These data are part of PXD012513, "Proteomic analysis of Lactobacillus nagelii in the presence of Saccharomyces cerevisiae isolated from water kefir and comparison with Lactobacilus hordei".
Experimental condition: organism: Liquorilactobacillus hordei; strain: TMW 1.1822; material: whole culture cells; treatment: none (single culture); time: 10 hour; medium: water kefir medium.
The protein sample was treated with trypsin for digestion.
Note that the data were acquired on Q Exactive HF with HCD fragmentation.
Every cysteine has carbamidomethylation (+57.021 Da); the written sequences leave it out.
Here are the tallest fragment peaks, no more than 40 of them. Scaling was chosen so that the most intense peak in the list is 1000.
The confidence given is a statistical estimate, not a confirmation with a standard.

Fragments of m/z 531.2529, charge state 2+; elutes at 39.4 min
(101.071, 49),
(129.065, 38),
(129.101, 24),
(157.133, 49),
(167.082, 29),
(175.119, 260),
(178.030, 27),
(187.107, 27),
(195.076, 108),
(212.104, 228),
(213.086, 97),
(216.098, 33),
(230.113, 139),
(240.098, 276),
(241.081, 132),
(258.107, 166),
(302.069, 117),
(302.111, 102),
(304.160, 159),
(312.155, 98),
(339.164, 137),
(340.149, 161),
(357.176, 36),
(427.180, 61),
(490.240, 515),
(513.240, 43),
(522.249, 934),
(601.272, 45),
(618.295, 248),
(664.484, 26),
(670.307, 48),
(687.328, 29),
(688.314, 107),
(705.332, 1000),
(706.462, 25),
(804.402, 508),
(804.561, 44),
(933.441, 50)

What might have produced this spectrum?
1. QEVSQWER, high, 99%

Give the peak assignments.
175.119: y1 +R; 304.160: y2 +E; 490.240: y3 +W; 618.295: y4 +Q; 705.332: y5 +S; 804.402: y6 +V; 933.441: y7 +E; 258.107: b2 +QE; 357.176: b3 +V; 601.272: y4-NH3; 687.328: y5-H2O; 688.314: y5-NH3; 240.098: b2-H2O; 241.081: b2-NH3; 339.164: b3-H2O; 340.149: b3-NH3; 427.180: b4-NH3; 101.071: a1; 230.113: a2; 522.249: p-H2O++; 187.107: int VS; 216.098: int SQ

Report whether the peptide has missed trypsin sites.
No.

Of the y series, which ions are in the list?
y1, y2, y3, y4, y5, y6 and y7.